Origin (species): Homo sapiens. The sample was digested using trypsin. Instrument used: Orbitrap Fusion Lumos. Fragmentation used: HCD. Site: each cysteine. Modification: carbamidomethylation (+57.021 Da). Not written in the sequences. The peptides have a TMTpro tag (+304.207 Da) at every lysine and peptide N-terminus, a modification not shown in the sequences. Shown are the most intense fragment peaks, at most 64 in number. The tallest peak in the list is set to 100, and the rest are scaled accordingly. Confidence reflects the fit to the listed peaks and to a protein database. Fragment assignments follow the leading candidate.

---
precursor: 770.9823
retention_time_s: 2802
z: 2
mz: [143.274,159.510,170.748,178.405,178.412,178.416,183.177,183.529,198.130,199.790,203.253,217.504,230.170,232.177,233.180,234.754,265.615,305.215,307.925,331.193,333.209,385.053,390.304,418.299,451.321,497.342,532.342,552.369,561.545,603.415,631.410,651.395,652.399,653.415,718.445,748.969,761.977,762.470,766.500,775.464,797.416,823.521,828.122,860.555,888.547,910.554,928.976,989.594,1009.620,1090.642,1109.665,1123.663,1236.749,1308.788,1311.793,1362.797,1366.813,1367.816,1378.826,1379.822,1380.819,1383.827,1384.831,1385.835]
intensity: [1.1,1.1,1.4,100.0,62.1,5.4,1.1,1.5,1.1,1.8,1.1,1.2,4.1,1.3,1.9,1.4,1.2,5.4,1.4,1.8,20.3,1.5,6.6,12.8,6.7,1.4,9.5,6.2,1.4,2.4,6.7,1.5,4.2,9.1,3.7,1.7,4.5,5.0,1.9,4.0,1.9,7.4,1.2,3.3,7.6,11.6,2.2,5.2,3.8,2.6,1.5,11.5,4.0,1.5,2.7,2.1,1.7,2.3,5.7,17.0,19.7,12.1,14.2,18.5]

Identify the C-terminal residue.
Lysine, written K.

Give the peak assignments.
cleaved tag 305.215, a1 390.304, b1 418.299, y1 451.321, b2 532.342, y2 552.369, a3 603.415, b3 631.410, y3 653.415, b4 718.445, parent-18(2+) 761.977, parent-17(2+) 762.470, y4 766.500, b5 775.464, y5 823.521, a6 860.555, b6 888.547, y6 910.554, b7 989.594, y7 1009.620, b8 1090.642, y8 1123.663

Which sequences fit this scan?
1. INVSGLTTK | very high, 99%

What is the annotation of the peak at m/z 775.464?
Ion: b5. m/z: 775.464. Corresponds to the first 5 residues (INVSG), charge 1+.

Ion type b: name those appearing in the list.
b1, b2, b3, b4, b5, b6, b7 and b8.